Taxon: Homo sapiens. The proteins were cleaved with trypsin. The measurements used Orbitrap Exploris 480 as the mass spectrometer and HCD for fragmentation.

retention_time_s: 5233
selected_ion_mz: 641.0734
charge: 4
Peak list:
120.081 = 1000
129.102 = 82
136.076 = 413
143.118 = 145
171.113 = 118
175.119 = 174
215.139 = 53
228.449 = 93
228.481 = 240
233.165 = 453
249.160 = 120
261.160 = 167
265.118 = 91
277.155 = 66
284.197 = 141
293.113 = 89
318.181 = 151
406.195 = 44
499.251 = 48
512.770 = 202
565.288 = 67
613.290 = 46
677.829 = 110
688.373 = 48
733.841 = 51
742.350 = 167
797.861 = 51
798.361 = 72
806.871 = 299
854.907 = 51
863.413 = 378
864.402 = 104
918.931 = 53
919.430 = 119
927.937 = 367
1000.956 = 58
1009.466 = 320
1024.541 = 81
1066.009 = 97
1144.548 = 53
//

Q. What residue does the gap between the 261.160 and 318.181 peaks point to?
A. The separation is 57.021, consistent with glycine (G) at residue mass 57.021.

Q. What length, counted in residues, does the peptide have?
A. A total of 21 residues.

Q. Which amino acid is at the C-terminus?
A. Arginine, symbol R.

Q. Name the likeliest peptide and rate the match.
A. FLGLLYELEENTDKAVECYRR
Confidence: almost certain, 99%

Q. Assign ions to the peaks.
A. 120.08 -> Imm-F, 233.17 -> a2+, 136.08 -> Imm-Y, 863.41 -> y14++, 927.94 -> y15++, 1009.47 -> y16++, 806.87 -> y13++, 512.77 -> y8++, 175.12 -> y1+, 742.35 -> y12++, 261.16 -> b2+, 318.18 -> b3+, 143.12 -> int(LG-CO), 284.20 -> int(LGL), 249.16 -> int(LY-CO), 919.43 -> y15-NH3++, 171.11 -> int(LG), 677.83 -> y11++, 1066.01 -> y17++, 265.12 -> int(YE-CO), 293.11 -> int(YE), 1024.54 -> y8+, 798.36 -> y13-NH3++, 277.16 -> int(LY), 1000.96 -> y16-NH3++, 918.93 -> y15-H2O++, 797.86 -> y13-H2O++, 733.84 -> y12-NH3++, 854.91 -> y14-NH3++, 406.20 -> int(LYE)

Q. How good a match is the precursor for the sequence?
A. With a calculated m/z of 641.0731, the error comes to +0.5 ppm.

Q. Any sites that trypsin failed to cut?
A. Uncut after K14 and R20; total 2.

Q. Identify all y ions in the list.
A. y1, y8, y11, y12, y13, y14, y15, y16 and y17.